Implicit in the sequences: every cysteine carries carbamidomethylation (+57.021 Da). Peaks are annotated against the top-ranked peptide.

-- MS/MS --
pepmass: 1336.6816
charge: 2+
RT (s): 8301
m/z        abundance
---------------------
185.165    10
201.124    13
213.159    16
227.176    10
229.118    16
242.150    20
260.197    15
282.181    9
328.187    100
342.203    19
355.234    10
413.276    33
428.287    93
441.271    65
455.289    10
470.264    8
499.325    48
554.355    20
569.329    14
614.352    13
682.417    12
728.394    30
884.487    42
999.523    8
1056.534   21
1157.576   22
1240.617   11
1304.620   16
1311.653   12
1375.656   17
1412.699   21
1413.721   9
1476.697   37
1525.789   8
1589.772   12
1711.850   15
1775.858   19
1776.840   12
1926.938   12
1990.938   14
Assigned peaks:
m/z 260.20: y2 +LK
m/z 428.29: y4 +PA
m/z 499.33: y5 +A
m/z 614.35: y6 +D
m/z 728.39: y7 +N
m/z 884.49: y9 +GV
m/z 999.52: y10 +D
m/z 1056.53: y11 +G
m/z 1157.58: y12 +T
m/z 1304.62: y13 +M[Oxidation]
m/z 1375.66: y14 +A
m/z 1476.70: y15 +T
m/z 1589.77: y16 +I
m/z 1775.86: y18 +GE
m/z 1990.94: y20 +SQ
m/z 213.16: b2 +IV
m/z 328.19: b3 +D
m/z 441.27: b4 +I
m/z 554.36: b5 +L
m/z 682.42: b6 +Q
m/z 1240.62: y13-CH4SO
m/z 1311.65: y14-CH4SO
m/z 1412.70: y15-CH4SO
m/z 1525.79: y16-CH4SO
m/z 1711.85: y18-CH4SO
m/z 1926.94: b19-H2O
m/z 185.17: a2
m/z 413.28: a4
m/z 201.12: DI-CO internal
m/z 227.18: IL internal
m/z 229.12: DI internal
m/z 242.15: LQ internal
m/z 282.18: PAL internal
m/z 342.20: DIL internal
m/z 355.23: ILQ internal
m/z 470.26: DILQ internal
Proposed peptide: IVDILQSQGEITAM[Oxidation]TGDGVNDAPALK (very strong)
Modifications: oxidation on M14
Theoretical neutral mass: 2671.3375 Da
Mass error: +4.2 ppm
From protein: Calcium-transporting ATPase (sca-1, G5EEK8)
Position in protein: 688-713
Taxon: Caenorhabditis elegans

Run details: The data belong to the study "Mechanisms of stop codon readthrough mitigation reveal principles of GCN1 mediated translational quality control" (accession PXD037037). The study's record names Caenorhabditis elegans and Homo sapiens. Protein digestion was performed with trypsin. Fragmentation: HCD; instrument: Q Exactive HF.